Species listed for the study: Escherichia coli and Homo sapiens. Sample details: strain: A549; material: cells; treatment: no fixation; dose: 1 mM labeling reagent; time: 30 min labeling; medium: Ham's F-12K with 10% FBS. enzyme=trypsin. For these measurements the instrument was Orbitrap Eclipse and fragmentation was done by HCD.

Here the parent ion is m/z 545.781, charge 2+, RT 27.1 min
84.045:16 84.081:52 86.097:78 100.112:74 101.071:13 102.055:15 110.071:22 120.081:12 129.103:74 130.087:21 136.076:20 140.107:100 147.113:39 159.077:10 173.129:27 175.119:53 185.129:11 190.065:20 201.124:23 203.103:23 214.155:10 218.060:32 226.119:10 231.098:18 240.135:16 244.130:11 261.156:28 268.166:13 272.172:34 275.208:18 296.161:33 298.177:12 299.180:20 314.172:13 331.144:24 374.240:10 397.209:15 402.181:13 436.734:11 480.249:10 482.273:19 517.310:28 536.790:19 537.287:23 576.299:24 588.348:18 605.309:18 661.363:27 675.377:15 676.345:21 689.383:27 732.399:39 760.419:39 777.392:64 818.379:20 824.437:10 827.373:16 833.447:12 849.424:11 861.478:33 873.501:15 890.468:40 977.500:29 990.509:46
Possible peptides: {"NCLALADDKK": "99%"}
Mods: none
Elemental formula: C45H79N13O16S
Matched intensity: 29%
Cleavages seen: 6 of 9
Labelled peaks:
84.045 16 ?
84.081 52 immonium K-NH3
86.097 78 immonium L/I
100.112 74 ?
101.071 13 ?
102.055 15 ?
110.071 22 ?
120.081 12 ?
129.103 74 y1-H2O
130.087 21 y1-NH3
136.076 20 ?
140.107 100 ?
147.113 39 y1
159.077 10 ?
173.129 27 ?
175.119 53 ?
185.129 11 ?
190.065 20 a2
201.124 23 ?
203.103 23 ?
214.155 10 ?
218.060 32 b2
226.119 10 ?
231.098 18 ?
240.135 16 ?
244.130 11 ?
261.156 28 ?
268.166 13 ?
272.172 34 ?
275.208 18 y2
296.161 33 ?
298.177 12 ?
299.180 20 ?
314.172 13 ?
331.144 24 b3
374.240 10 ?
397.209 15 ?
402.181 13 b4
436.734 11 ?
480.249 10 y9-NH3++
482.273 19 ?
517.310 28 ?
536.790 19 ?
537.287 23 ?
576.299 24 y5
588.348 18 ?
605.309 18 ?
661.363 27 ?
675.377 15 ?
676.345 21 ?
689.383 27 y6
732.399 39 ?
760.419 39 y7
777.392 64 ?
818.379 20 ?
824.437 10 ?
827.373 16 ?
833.447 12 ?
849.424 11 ?
861.478 33 ?
873.501 15 y8
890.468 40 ?
977.500 29 ?
990.509 46 ?